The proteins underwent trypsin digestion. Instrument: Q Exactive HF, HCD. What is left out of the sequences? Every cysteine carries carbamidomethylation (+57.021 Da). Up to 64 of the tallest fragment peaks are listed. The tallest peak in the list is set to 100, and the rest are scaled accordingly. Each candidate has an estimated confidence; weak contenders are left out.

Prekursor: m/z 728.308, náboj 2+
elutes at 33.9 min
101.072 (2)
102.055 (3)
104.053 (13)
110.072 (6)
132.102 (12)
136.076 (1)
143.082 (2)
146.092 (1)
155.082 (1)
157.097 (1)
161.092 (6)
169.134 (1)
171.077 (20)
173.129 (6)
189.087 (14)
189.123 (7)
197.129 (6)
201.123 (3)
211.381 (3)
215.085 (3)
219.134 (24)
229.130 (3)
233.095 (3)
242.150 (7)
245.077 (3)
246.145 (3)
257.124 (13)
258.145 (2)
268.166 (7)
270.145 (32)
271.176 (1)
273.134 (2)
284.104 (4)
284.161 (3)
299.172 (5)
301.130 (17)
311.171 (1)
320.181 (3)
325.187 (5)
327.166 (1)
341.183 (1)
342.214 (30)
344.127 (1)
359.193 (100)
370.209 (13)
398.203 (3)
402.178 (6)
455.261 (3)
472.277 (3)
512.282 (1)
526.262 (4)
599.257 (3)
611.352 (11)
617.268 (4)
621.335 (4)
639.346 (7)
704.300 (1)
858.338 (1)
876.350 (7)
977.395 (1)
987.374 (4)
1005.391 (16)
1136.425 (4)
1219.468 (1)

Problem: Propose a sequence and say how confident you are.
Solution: YHTSQSGDEMTSL (0.99)

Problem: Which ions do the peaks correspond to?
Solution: 132.10 is y1, 219.13 is y2, 320.18 is y3, 301.13 is b2, 402.18 is b3, 617.27 is b5, 704.30 is b6, 876.35 is b8, 1005.39 is b9, 1136.43 is b10, 201.12 is y2-H2O, 599.26 is b5-H2O, 858.34 is b8-H2O, 987.37 is b9-H2O, 1219.47 is b11-H2O, 273.13 is a2, 977.40 is a9, 101.07 is Q immonium, 102.06 is E immonium, 104.05 is M immonium, 110.07 is H immonium, 136.08 is Y immonium

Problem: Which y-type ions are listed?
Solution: y1, y2 and y3.

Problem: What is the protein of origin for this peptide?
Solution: Heat shock protein HSP 90-beta (HSP90AB1, P08238), residues 457 to 469.

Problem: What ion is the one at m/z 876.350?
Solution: It is b8 at m/z 876.350: the first 8 residues (YHTSQSGD), charge 1+.

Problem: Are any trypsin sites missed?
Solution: None were missed.